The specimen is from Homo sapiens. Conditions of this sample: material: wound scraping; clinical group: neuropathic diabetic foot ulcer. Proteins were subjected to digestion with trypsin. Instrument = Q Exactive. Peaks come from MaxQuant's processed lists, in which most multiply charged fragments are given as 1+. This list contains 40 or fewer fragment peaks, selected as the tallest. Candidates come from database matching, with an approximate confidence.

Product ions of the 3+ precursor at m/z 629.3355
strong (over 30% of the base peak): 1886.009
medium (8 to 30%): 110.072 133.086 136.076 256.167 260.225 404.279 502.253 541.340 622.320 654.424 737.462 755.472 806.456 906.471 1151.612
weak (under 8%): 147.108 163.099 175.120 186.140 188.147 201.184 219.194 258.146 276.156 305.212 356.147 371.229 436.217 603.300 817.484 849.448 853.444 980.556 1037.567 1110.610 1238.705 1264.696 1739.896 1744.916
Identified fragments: 136.08 [imm Y]; 175.12 [y1]; 258.15 [int. GLS]; 305.21 [cleaved tag]; 436.22 [y4]; 622.32 [y6]; 817.48 [b5]; 849.45 [y9]; 906.47 [y10]; 980.56 [b6]; 1037.57 [b7]; 1151.61 [b9]; 1264.70 [b10]; 1886.01 [prec]
Shortlist:
* [+304.2054]-RAPSTYGGGLSVSSSR, fairly confident
Molecular formula: C72[13C]7H132N25[15N]O27 | Calculated monoisotopic mass: 1884.9960 Da | Precursor error: -6.0 ppm | Share of listed intensity explained: 48% | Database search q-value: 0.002 | Taxon: Homo sapiens | Measured neutral mass: 1884.985 Da | Termini: one end was not made by the enzyme | Residues whose order the peaks leave open: R1-T5, S11-V12